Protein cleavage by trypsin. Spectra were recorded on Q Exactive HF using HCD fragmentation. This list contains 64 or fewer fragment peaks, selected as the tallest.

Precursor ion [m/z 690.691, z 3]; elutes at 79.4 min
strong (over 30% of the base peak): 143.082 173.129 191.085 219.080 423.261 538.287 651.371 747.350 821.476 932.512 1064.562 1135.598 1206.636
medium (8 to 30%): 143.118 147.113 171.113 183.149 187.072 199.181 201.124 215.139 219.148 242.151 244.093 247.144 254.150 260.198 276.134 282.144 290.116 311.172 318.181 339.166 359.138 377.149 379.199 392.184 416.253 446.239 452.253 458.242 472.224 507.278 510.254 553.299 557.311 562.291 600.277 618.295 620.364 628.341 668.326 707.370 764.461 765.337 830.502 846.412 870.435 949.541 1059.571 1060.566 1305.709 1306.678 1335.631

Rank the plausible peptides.
SMASIGAFVAADQGIIDYLK (near certain, 99%)

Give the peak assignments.
143.082,internal AA
143.118,internal IG-CO
147.113,y1
171.113,internal IG
173.129,internal SI-CO
187.072,internal AD
191.085,a2
201.124,internal SI
219.080,b2
219.148,internal FV-CO
242.151,internal IGA
244.093,internal DQ
247.144,internal FV
260.198,y2
276.134,internal GAF
290.116,b3
318.181,internal AFV
359.138,b4-H2O
377.149,b4
392.184,internal IDY
423.261,y3
472.224,b5-H2O
538.287,y4
600.277,b7-H2O
618.295,b7
651.371,y5
747.350,b8-H2O
764.461,y6
821.476,y7
846.412,b9-H2O
932.512,y8-NH3
949.541,y8
1064.562,y9
1135.598,y10
1206.636,y11
1305.709,y12